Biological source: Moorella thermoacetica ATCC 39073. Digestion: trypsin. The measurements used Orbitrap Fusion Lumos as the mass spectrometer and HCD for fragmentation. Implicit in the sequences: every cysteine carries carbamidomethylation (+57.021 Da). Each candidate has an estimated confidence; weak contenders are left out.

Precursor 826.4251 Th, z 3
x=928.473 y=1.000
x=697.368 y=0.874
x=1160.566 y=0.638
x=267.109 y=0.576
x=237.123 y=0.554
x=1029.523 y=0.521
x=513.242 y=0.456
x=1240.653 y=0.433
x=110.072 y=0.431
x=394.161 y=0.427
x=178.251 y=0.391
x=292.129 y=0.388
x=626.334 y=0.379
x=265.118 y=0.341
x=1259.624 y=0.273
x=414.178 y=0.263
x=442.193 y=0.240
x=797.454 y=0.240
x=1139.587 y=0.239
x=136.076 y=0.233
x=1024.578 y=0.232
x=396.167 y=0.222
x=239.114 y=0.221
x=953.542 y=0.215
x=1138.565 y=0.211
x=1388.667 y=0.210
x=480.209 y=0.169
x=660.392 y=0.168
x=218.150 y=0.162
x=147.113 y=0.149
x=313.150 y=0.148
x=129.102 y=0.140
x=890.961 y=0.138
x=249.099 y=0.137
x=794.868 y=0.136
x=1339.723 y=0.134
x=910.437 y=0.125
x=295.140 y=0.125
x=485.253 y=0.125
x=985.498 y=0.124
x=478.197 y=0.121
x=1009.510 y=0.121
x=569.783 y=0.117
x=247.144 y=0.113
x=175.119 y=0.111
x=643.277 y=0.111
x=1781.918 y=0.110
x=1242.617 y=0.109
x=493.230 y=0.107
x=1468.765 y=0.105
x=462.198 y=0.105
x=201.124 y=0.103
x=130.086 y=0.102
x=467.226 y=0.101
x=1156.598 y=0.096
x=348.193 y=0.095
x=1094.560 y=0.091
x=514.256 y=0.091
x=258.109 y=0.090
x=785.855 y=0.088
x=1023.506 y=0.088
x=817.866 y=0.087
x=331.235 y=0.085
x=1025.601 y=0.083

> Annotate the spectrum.
147.11 [y(1)+], 218.15 [y(2)+], 331.24 [y(3)+], 660.39 [y(6)+], 797.45 [y(7)+], 953.54 [y(9)+], 1024.58 [y(10)+], 1240.65 [y(12)+], 1339.72 [y(13)+], 1468.77 [y(14)+], 890.96 [y(17)++], 267.11 [b(2)+], 414.18 [b(3)+], 513.24 [b(4)+], 626.33 [b(5)+], 697.37 [b(6)+], 1009.51 [b(9)+], 569.78 [b(10)++], 129.10 [y(1)-H2O+], 130.09 [y(1)-NH3+], 201.12 [y(2)-NH3+], 249.10 [b(2)-H2O+], 396.17 [b(3)-H2O+], 239.11 [a(2)+], 485.25 [a(4)+], 247.14 [internal FV], 258.11 [internal QE], 295.14 [internal PSQ-H2O], 313.15 [internal PSQ], 442.19 [internal PSQE], 467.23 [internal HTLD], 110.07 [immonium H]

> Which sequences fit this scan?
HEFVIAPSQEVTDAGVHTLDIAK (confidence 0.99)
Looks chimeric with: TYEVMTPEEVGLER (2+, m/z 826.90): 175.12 [y(1)+], 265.12 [b(2)+], 394.16 [b(3)+], 493.23 [b(4)+], 928.47 [y(8)+], 1029.52 [y(9)+], 1160.57 [y(10)+], 1259.62 [y(11)+], 1388.67 [y(12)+]